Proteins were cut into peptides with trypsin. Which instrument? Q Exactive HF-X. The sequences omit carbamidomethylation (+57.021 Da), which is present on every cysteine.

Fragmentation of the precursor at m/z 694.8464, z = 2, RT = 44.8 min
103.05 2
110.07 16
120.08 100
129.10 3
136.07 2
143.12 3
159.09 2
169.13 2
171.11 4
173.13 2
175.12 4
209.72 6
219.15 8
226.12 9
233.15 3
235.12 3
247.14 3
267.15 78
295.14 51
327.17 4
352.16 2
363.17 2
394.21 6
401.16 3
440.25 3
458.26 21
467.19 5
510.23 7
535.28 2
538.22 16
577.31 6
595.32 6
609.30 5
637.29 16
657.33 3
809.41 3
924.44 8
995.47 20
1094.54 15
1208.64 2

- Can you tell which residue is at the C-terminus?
  The residue is leucine or isoleucine (L/I).

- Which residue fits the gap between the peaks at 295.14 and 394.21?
  A difference of 99.07 is observed; it matches valine (V), residue mass 99.07.

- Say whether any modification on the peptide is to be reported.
  No, none to report.

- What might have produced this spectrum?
  FFVADDVHPQTL
Confidence: high
Alternative assignments: none in contention

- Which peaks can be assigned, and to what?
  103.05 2 unknown
110.07 16 imm. H
120.08 100 imm. F
129.10 3 unknown
136.07 2 unknown
143.12 3 int VA-28
159.09 2 unknown
169.13 2 unknown
171.11 4 int VA
173.13 2 unknown
175.12 4 unknown
209.72 6 unknown
219.15 8 int FV-28
226.12 9 int PQ
233.15 3 y2
235.12 3 int HP
247.14 3 int FV
267.15 78 a2
295.14 51 b2
327.17 4 int PQT
352.16 2 int DVH
363.17 2 int HPQ
394.21 6 b3
401.16 3 int VADD
440.25 3 y4-18
458.26 21 y4
467.19 5 int DDVH
510.23 7 unknown
535.28 2 unknown
538.22 16 unknown
577.31 6 y5-18
595.32 6 y5
609.30 5 unknown
637.29 16 unknown
657.33 3 unknown
809.41 3 y7
924.44 8 y8
995.47 20 y9
1094.54 15 y10
1208.64 2 unknown

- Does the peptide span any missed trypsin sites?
  Zero.

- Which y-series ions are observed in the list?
  y2, y4, y5, y7, y8, y9 and y10.

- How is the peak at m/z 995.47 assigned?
  The signal at m/z 995.47 is annotated y9: the last 9 residues (ADDVHPQTL), charge 1+.

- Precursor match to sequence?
  +0.7 ppm, based on a calculated m/z of 694.8459.